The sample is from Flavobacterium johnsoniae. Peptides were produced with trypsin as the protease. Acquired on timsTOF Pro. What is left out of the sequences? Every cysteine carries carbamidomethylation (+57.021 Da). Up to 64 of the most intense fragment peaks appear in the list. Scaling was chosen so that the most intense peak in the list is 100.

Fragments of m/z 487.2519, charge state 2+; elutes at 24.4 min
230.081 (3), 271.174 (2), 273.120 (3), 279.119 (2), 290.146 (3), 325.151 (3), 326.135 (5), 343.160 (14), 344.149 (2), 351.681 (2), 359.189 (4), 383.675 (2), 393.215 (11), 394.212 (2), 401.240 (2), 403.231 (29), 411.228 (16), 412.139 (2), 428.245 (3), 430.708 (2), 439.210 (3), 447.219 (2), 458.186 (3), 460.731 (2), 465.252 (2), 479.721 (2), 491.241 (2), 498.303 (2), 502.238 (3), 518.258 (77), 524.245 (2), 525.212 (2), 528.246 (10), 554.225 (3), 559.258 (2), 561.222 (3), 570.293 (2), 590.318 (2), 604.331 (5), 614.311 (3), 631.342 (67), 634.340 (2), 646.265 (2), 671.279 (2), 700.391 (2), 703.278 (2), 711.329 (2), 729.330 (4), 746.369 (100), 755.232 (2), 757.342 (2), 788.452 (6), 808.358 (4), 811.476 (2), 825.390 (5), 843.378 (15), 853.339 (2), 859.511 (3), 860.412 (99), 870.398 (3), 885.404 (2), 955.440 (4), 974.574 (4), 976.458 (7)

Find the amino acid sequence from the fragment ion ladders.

Precursor record: m/z 487.2519 | charge 2+ | neutral mass 972.489 Da.

Reading from the C-terminal end, the y series starts at water plus a proton (19.018):
y2 290.146: +271.128 = perhaps D + R (order unknown)
y3 403.231: +113.085 = L/I
y4 518.258: +115.027 = D
y5 631.342: +113.084 = L/I
y6 746.369: +115.027 = D
y7 860.412: +114.043 = N
Last y ion to MH+: 113.08 = L/I

So far the sequence reads LNDLDL<gap 271.128>, with masses in place of the unread parts. Leu and Ile weigh the same, so both are written L.

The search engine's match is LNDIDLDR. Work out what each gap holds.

271.128 = DR (calculated 271.128)
Its calculated mass is 972.488 Da, and the precursor gives 972.489.

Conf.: very strong
Identified fragments: y2 at 290.146 | y3 at 403.231 | y4 at 518.258 | y5 at 631.342 | y6 at 746.369 | y7 at 860.412 | y7²⁺ at 430.708 | b3 at 343.160 | y2-NH3 at 273.120 | y5-NH3 at 614.311 | y7-NH3 at 843.378 | b3-H2O at 325.151 | b3-NH3 at 326.135 | internal NDID at 458.186